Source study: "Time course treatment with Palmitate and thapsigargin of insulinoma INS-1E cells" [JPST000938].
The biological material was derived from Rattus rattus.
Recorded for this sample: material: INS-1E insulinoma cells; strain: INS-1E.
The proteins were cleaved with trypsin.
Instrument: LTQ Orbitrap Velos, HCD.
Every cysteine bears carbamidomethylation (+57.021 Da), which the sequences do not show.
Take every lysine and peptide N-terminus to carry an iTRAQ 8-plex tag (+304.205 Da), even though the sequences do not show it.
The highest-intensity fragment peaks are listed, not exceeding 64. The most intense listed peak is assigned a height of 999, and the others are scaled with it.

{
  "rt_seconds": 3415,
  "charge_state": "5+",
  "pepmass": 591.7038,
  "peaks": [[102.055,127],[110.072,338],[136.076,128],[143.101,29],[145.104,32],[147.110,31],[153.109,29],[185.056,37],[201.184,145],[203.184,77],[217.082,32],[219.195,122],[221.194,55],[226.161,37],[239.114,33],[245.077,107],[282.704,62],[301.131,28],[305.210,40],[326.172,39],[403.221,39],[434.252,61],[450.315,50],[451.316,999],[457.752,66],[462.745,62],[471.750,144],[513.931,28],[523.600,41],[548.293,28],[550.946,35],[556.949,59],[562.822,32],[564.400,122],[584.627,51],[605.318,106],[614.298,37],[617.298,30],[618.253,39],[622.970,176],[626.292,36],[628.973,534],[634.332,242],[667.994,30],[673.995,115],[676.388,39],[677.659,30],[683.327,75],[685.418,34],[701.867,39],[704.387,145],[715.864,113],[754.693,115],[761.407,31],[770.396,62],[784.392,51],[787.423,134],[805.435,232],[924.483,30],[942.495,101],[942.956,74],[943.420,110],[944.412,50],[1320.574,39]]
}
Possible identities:
1) ENGVTHPIDYHTTDYVDEIK (high)
Formula: C117[13C]14H200N32[15N]2O43 | Calculated monoisotopic mass: 2953.4919 Da | Precursor error: -3.1 ppm | Matched intensity: 72% | Backbone bonds with an ion: 15 of 19 | Measured neutral mass: 2953.483 Da
Marked peaks:
  102.055 immonium E
  110.072 immonium H
  136.076 immonium Y
  217.082 int(TD)
  226.161 y(1)++
  239.114 int(TH)
  245.077 int(DE)
  282.704 y(2)++
  301.131 int(YH)
  305.210 whole tag
  326.172 int(PID)
  434.252 b(1)
  451.316 y(1)
  462.745 b(6)-H2O++
  471.750 b(6)++
  548.293 b(2)
  556.949 b(12)+++
  564.400 y(2)
  605.318 b(3)
  626.292 int(PIDYH)
  628.973 b(14)+++
  634.332 b(9)++
  676.388 a(4)
  683.327 b(15)+++
  704.387 b(4)
  715.864 b(10)++
  754.693 b(17)+++
  784.392 b(11)++
  787.423 b(5)-H2O
  805.435 b(5)
  924.483 b(6)-H2O
  942.495 b(6)
  942.956 b(14)++